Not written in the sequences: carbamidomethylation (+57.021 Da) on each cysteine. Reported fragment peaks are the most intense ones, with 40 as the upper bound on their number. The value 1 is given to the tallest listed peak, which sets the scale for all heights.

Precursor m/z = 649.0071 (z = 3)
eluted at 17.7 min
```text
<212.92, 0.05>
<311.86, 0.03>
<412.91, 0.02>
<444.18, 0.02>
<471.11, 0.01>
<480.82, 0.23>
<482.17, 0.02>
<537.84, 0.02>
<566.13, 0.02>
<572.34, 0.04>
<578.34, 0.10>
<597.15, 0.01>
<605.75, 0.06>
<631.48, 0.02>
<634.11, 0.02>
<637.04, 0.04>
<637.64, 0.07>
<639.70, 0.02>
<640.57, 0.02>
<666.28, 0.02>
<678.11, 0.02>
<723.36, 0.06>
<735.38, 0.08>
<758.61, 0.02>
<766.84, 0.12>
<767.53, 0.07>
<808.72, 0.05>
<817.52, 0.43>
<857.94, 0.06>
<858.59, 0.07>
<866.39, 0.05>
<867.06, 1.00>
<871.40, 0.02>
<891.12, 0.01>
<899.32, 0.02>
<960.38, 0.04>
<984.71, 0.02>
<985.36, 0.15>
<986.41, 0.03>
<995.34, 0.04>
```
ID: VIVTSNKENPQGSAEIMK (very strong)
Molecular formula: C82H141N23O29S; Error: +0.4 ppm; Bonds covered: 7 of 17; Species: Akkermansia muciniphila; Neutral mass: 1943.999 Da; Order not shown by the fragments: V1-I2, N6-E8, P10-Q11, G12-K18
Fragment assignments: b2 (212.92); y9++ (480.82); b5-H2O (482.17); y10++ (537.84); y16+++ (578.34); b11++ (605.75); y13++ (723.36); y7 (735.38); y14++ (766.84); y15++ (817.52); y16-H2O++ (857.94); y16++ (867.06); b8 (871.40); y9 (960.38); b9 (985.36); b9 iso1 (986.41)

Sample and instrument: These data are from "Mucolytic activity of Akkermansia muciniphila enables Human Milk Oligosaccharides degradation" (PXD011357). The sample comes from Akkermansia muciniphila ATCC BAA-835. Experimental condition: strain: Muc T (ATCC BAA-835); material: cells; genotype: wild type; medium: basal medium with 0.5% purified mucin; time: 15 h. Protein digestion was performed with trypsin. Instrument = LTQ Orbitrap; fragmentation = CID. MS2 resolution: low (0.5 m/z tolerance).